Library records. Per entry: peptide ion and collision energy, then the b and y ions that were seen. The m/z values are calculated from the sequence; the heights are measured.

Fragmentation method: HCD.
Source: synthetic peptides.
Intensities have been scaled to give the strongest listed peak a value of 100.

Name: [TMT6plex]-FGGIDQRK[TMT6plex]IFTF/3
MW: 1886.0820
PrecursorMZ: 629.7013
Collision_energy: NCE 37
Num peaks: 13
166.086 2 y1
267.134 3 y2
377.239 5 b1
434.260 3 b2
491.282 9 b3
584.856 100 y7++
604.366 9 b4
719.393 70 b5
727.422 1 y10++
755.933 7 y11++
847.451 2 b6
884.544 3 y5
1003.552 1 b7

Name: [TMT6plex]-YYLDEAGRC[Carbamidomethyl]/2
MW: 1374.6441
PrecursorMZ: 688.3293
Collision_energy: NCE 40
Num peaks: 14
179.048 57 y1
335.150 9 y2
392.171 23 y3
393.234 85 b1
463.208 56 y4
556.297 58 b2
592.251 92 y5
669.381 29 b3
707.278 16 y6
784.408 100 b4
820.362 11 y7
913.450 44 b5
983.425 23 y8
1041.509 12 b7

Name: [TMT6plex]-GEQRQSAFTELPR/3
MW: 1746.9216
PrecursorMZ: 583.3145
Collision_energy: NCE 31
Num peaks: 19
175.119 51 y1
272.172 17 y2
287.192 7 b1
350.701 38 b4++
385.256 38 y3
416.234 47 b2
417.229 8 y7++
514.298 6 y4
615.346 18 y5
617.823 8 b9++
666.855 77 y11++
682.344 100 b10++
738.886 55 b11++
762.414 23 y6
787.412 17 b12++
833.452 13 y7
920.484 17 y8
986.522 8 b7
1048.542 17 y9

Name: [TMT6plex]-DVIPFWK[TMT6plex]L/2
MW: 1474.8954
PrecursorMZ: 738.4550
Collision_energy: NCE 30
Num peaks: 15
345.197 22 b1
444.266 43 b2
460.284 2 y5++
489.360 9 y2
516.826 1 y6++
557.350 98 b3
654.402 3 b4
672.908 48 b7++
675.439 8 y3
801.471 5 b5
822.508 4 y4
919.560 100 y5
987.550 4 b6
1032.644 13 y6
1131.713 8 y7

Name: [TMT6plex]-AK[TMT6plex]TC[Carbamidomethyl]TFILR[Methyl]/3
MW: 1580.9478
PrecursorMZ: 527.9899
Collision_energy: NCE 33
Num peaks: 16
189.135 100 y1
301.207 7 b1
302.219 5 y2
329.736 10 b2++
380.260 8 b3++
415.303 3 y3
460.275 14 b4++
510.799 28 b5++
562.371 5 y4
584.333 83 b6++
640.875 95 b7++
641.381 67 y8++
663.419 8 y5
697.418 54 b8++
823.449 4 y6
924.497 6 y7

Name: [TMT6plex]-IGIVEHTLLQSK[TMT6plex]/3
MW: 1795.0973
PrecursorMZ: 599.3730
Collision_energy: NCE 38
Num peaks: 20
343.254 7 b1
376.276 27 y1
400.276 10 b2
439.768 85 b6++
463.308 75 y2
490.292 86 b7++
513.360 35 b3
528.324 3 y7++
546.834 12 b8++
591.366 77 y3
603.376 5 b9++
612.428 39 b4
667.406 1 b10++
704.450 61 y4
741.471 100 b5
817.534 30 y5
878.530 4 b6
918.582 15 y6
979.577 1 b7
1055.641 1 y7

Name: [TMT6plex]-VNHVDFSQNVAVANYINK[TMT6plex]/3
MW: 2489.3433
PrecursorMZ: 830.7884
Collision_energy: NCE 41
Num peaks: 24
290.674 37 b3++
329.239 13 b1
340.208 15 b4++
376.276 51 y1
397.722 100 b5++
443.282 35 b2
471.256 26 b6++
490.319 54 y2
514.772 23 b7++
578.801 23 b8++
580.340 59 b3
603.403 32 y3
635.823 47 b9++
679.409 22 b4
685.357 15 b10++
720.875 5 b11++
766.466 9 y4
794.436 37 b5
880.509 9 y5
941.504 10 b6
951.546 13 y6
1028.536 6 b7
1050.615 5 y7
1121.652 3 y8

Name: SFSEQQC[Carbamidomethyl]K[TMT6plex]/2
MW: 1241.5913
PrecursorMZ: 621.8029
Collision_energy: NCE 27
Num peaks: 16
235.108 30 b2
322.140 15 b3
376.276 49 y1
396.715 29 y4++
451.182 11 b4
461.237 10 y5++
504.753 45 y6++
536.306 100 y2
578.287 5 y7++
579.241 11 b5
664.365 80 y3
707.299 11 b6
792.424 36 y4
867.330 3 b7
921.466 11 y5
1008.498 22 y6